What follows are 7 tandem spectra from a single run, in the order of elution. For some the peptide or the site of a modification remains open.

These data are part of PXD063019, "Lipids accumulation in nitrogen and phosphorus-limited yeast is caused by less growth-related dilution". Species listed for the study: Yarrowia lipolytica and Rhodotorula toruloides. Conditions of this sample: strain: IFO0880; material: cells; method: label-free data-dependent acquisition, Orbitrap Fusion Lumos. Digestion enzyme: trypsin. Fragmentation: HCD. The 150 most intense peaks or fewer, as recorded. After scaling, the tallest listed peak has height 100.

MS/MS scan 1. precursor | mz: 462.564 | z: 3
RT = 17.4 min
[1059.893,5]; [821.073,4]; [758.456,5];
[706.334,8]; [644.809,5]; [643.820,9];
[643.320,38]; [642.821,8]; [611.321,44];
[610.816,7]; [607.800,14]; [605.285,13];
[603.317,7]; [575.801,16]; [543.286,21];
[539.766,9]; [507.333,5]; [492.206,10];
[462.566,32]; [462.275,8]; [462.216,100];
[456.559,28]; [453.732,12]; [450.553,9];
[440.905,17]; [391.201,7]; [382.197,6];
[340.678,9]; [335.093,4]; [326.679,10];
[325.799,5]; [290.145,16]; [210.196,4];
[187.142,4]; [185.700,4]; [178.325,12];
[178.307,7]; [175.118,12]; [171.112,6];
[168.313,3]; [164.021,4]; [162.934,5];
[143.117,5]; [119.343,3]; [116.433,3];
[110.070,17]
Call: RLASDHTLSDDR
Estimated probability: 90%
Calculated monoisotopic mass: 1384.6695 Da
Intensity explained: 32%
Neutral mass: 1384.670 Da
Interpreted peaks: [(462.57, "prec^3"), (456.56, "prec-H2O^3"), (543.29, "b5"), (110.07, "immonium H"), (290.15, "y2"), (605.29, "y5"), (175.12, "y1"), (492.21, "y4"), (340.68, "b6^2"), (539.77, "b10-H2O^2"), (706.33, "y6"), (391.20, "b7^2"), (382.20, "b7-H2O^2")]

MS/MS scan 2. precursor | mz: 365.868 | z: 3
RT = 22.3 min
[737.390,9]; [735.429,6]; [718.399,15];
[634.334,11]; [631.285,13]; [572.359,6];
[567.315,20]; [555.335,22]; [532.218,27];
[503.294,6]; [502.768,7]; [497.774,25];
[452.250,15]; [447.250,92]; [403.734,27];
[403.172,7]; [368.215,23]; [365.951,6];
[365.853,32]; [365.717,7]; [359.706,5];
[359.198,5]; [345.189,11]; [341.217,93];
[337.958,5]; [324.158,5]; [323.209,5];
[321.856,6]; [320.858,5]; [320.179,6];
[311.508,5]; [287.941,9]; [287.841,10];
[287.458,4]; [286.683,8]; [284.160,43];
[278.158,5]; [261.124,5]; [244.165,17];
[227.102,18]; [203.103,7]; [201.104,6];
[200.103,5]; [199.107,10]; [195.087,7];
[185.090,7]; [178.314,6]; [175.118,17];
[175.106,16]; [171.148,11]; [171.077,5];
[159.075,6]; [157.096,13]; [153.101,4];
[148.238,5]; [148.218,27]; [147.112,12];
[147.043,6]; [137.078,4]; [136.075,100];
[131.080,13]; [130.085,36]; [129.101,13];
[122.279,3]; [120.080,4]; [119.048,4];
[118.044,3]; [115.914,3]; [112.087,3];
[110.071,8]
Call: TTSAYGALRR
Estimated probability: 98%
Calculated monoisotopic mass: 1094.5833 Da
Intensity explained: 38%
Neutral mass: 1094.582 Da
Interpreted peaks: [(136.08, "immonium Y"), (447.25, "y8^2"), (403.73, "y7^2"), (497.77, "y9^2"), (368.22, "y6^2"), (555.34, "y5-NH3"), (175.12, "y1"), (175.11, "a2"), (718.40, "y6-NH3"), (286.68, "y5^2"), (203.10, "b2"), (185.09, "b2-H2O"), (572.36, "y5"), (735.43, "y6"), (359.71, "y6-NH3^2"), (137.08, "immonium Y+i"), (112.09, "immonium R-NH3")]

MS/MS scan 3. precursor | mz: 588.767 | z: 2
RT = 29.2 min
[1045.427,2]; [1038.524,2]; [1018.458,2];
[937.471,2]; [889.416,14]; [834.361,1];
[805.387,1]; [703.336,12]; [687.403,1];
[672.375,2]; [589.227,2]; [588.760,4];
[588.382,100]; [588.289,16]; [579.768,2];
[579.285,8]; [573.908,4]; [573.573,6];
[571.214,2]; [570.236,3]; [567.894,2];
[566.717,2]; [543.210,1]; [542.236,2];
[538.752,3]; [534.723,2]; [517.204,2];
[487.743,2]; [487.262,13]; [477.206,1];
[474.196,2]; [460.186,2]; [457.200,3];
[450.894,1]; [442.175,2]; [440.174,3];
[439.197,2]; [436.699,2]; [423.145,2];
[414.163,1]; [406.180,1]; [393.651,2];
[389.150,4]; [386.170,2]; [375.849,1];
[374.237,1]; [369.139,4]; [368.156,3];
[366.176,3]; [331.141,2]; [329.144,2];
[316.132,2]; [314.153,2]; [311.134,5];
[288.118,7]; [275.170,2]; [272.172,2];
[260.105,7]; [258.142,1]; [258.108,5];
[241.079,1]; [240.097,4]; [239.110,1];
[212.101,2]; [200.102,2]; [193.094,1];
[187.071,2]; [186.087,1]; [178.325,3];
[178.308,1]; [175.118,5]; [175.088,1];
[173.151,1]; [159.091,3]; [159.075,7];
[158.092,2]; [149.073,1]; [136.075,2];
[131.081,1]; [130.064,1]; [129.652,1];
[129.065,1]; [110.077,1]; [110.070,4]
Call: TGEWDTPTNR
Estimated probability: 80%
Neutral mass: 1175.519 Da
Interpreted peaks: [(889.42, "y7"), (487.26, "y4"), (703.34, "y6"), (159.08, "b2"), (288.12, "b3"), (175.12, "y1"), (159.09, "immonium W"), (474.20, "b4"), (1018.46, "y8"), (436.70, "y7-NH3^2"), (571.21, "b5-H2O"), (158.09, "y1-NH3"), (131.08, "a2")]

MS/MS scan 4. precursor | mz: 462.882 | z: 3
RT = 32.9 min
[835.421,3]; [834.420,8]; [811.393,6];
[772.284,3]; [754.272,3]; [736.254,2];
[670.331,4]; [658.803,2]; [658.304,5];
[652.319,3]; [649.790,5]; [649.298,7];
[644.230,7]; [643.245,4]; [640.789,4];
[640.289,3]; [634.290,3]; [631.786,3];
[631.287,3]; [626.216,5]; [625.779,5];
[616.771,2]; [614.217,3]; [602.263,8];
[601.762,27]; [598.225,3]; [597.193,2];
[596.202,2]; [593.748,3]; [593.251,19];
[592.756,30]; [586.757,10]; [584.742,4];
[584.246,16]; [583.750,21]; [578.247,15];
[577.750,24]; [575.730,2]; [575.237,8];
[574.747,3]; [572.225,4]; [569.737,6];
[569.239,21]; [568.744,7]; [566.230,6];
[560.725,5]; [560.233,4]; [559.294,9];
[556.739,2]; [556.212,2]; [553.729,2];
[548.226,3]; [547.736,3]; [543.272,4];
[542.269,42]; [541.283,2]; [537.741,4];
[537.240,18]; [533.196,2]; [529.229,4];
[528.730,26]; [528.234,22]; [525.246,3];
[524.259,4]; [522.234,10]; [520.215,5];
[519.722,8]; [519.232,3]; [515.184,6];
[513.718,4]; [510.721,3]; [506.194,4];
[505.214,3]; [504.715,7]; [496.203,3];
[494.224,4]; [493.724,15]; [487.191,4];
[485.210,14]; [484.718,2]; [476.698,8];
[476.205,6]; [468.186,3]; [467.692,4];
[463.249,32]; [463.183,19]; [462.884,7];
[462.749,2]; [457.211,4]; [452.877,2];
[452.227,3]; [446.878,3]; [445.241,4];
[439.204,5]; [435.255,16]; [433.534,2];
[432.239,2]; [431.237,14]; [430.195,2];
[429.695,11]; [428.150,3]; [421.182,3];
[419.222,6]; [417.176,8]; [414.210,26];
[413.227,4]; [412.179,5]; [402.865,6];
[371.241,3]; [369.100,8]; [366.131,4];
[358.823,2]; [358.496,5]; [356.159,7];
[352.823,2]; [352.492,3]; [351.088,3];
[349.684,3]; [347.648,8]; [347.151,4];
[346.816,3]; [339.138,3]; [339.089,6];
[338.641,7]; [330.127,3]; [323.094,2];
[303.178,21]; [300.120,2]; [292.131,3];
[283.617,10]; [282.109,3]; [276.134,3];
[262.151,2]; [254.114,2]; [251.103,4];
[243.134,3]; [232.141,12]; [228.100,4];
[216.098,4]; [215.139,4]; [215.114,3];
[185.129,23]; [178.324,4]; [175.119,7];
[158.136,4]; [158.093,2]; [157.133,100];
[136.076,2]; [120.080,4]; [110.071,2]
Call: unidentified
Neutral mass: 1385.624 Da

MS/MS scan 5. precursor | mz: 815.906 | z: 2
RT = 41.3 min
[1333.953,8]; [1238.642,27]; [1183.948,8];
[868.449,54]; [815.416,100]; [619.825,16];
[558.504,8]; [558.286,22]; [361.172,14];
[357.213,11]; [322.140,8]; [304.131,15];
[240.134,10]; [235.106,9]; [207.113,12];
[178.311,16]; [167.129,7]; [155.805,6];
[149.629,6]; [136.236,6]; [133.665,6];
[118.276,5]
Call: unassigned
Neutral mass: 1629.797 Da

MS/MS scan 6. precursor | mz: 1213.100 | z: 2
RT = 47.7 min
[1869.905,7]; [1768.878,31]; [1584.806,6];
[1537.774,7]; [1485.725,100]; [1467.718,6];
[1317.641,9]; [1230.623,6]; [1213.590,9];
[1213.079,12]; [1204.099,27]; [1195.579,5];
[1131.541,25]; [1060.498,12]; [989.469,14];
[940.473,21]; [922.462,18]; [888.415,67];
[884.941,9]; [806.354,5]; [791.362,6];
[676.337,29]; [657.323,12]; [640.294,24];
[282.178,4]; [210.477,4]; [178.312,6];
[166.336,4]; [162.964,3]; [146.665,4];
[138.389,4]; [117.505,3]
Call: unassigned
Neutral mass: 2424.185 Da

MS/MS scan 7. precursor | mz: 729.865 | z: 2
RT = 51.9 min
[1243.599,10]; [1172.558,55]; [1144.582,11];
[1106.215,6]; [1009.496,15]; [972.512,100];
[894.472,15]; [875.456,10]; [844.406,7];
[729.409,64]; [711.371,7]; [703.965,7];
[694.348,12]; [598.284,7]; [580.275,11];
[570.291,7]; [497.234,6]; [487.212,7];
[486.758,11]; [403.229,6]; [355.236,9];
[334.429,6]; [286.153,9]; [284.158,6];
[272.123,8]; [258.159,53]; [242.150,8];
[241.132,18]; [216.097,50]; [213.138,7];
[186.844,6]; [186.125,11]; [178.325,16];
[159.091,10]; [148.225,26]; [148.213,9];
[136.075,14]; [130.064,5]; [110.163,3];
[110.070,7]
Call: TNVGDPPFIDNAAK
Estimated probability: 85%
Calculated monoisotopic mass: 1457.7151 Da
Intensity explained: 30%
Neutral mass: 1457.715 Da
Interpreted peaks: [(972.51, "y9"), (216.10, "b2"), (486.76, "y9^2"), (875.46, "y8"), (272.12, "internal-VGD"), (487.21, "b5"), (570.29, "internal-PPFID"), (403.23, "y4")]